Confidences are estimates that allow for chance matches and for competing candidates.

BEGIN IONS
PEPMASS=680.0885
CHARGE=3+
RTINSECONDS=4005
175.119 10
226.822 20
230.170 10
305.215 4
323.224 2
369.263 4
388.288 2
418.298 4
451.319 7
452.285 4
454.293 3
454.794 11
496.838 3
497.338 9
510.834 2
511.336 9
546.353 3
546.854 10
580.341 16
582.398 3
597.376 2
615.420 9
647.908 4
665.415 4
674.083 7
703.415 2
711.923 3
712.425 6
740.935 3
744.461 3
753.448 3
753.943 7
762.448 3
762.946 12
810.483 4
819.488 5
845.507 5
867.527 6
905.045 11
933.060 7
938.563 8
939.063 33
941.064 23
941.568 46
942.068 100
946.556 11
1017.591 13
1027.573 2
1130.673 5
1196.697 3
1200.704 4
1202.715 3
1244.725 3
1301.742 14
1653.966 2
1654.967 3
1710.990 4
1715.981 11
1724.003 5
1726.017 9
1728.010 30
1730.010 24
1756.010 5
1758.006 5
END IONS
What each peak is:
* 175.119 = y(1) +R
* 615.420 = y(5)
* 744.461 = y(6) +E
* 845.507 = y(7) +T
* 946.556 = y(8) +T
* 1017.591 = y(9) +A
* 1130.673 = y(10) +I
* 1244.725 = y(11) +N
* 1301.742 = y(12) +G
* 369.263 = b(1)^2+ +(+304.21)-K(+304.21)
* 454.794 = b(3)^2+ +GN
* 511.336 = b(4)^2+ +I
* 546.854 = b(5)^2+ +A
* 597.376 = b(6)^2+ +T
* 647.908 = b(7)^2+ +T
* 712.425 = b(8)^2+ +E
* 762.946 = b(9)^2+ +T
* 819.488 = b(10)^2+ +L
* 497.338 = y(4)-NH3
* 703.415 = b(8)-H2O^2+
* 753.943 = b(9)-H2O^2+
* 810.483 = b(10)-H2O^2+
* 867.527 = b(11)-NH3^2+
* 674.083 = precursor-H2O^3+
* 305.215 = intact tag
Proposed sequence: (+304.21)-K(+304.21)GNIATTETLLIR (prob. 99%)
Modified residues: a TMTpro tag on the N-terminus and a TMTpro tag on K1 | Precursor mass error: -0.3 ppm | Matched intensity: 29% | Cleavages seen: 11 of 12 | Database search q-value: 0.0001 | Neutral mass: 2037.244 Da | Residues the ladder does not order: none

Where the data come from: Peptides were generated by digestion with trypsin. The instrument was Orbitrap Fusion Lumos.